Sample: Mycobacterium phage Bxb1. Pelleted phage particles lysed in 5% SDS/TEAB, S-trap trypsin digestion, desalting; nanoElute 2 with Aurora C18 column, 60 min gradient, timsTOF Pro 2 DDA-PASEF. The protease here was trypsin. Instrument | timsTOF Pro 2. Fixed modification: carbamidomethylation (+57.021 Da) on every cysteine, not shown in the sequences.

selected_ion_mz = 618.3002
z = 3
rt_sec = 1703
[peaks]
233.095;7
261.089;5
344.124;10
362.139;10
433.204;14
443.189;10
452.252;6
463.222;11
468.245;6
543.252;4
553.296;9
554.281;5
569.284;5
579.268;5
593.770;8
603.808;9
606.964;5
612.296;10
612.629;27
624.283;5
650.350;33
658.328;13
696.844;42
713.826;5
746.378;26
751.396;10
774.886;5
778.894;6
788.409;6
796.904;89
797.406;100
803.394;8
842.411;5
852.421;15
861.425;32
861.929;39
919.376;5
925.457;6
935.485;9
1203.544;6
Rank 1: METVWRDPSTPTYAAK [0.99]
Chemical formula: C82H125N21O26S | Bonds covered: 10 of 15 | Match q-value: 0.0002 | Protein: Portal protein (11, Q9B0B0) | Position in protein: 395-410 | Species: Mycobacterium phage | Neutral mass: 1851.879 Da
Peak annotations: y4 452.252, y5 553.296, y6 650.350, y7 751.396, y9 935.485, y9^2 468.245, y11^2 603.808, y12^2 696.844, y13^2 746.378, y14^2 796.904, y15^2 861.425, b2 261.089, b3 362.139, b10 1203.544, y15-H2O^2 852.421, b3-H2O 344.124, b4-H2O 443.189, a2 233.095, p-H2O^3 612.296, p-NH3^3 612.629, int. PTYA 433.204, y14^2 13C 797.406, y15^2 13C 861.929